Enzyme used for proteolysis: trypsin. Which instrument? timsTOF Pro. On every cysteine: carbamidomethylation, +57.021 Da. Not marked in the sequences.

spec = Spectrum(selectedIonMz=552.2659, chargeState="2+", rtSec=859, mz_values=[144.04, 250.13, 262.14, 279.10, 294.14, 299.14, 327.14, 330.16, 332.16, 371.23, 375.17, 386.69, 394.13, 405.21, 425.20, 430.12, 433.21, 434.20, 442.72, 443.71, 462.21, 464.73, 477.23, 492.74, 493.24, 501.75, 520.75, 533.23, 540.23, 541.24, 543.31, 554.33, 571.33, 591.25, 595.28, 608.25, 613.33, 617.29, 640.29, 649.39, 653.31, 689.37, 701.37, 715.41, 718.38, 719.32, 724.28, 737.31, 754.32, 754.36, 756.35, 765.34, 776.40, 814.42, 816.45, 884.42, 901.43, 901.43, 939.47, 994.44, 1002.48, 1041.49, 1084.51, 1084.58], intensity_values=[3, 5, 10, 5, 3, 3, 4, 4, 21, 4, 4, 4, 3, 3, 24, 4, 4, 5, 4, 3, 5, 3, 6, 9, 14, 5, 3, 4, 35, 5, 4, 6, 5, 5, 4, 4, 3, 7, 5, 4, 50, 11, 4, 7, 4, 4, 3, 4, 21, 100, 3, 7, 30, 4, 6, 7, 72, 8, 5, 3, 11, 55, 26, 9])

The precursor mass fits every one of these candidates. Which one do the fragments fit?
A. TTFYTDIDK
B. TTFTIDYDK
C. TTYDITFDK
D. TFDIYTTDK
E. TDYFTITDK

B (TTFTIDYDK).

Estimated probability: 0.99
Ions assigned:
* 262.14 = y2
* 425.20 = y3
* 540.23 = y4
* 653.31 = y5
* 754.36 = y6
* 901.43 = y7
* 1002.48 = y8
* 501.75 = y8^2
* 492.74 = y8-18^2
* 332.16 = b3-18
* 433.21 = b4-18
* 279.10 = int. DY
* 477.23 = int. FTID